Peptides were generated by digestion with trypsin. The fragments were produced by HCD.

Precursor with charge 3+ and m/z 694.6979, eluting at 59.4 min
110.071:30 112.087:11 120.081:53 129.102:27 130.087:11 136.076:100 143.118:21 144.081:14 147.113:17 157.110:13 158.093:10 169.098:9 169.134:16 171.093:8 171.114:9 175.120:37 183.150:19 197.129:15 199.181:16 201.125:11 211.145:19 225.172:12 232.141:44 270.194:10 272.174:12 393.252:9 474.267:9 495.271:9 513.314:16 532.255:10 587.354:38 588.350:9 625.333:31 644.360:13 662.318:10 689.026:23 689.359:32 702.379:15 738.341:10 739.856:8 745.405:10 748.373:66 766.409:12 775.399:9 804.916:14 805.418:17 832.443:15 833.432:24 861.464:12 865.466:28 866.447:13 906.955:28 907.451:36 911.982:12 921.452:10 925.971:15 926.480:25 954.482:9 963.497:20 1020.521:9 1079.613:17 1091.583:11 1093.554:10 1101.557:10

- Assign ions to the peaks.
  {"imm(R-NH3)": 112.087, "imm(F)": 120.081, "imm(Y)": 136.076, "y1-H2O": 157.110, "y1-NH3": 158.093, "y1": 175.120, "internal-LP-CO": 183.150, "internal-LP": 211.145, "y2": 232.141, "b2": 270.194, "y4": 474.267, "b8++": 495.271, "y5": 587.354, "y10++": 625.333, "prec-NH3+++": 689.026, "prec-NH3+++ M+1": 689.359, "y6": 702.379, "b12-NH3++": 739.856, "b12++": 748.373, "b13++": 804.916, "b13++ M+1": 805.418, "b7": 833.432, "b14++": 861.464, "y15++": 906.955, "y15++ M+1": 907.451, "b15++": 925.971, "b15++ M+1": 926.480, "b16++": 954.482, "y16++": 963.497, "y9": 1093.554, "b9-NH3": 1101.557}

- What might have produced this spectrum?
  RLPGFFDREVYDIIEGR, probability 99%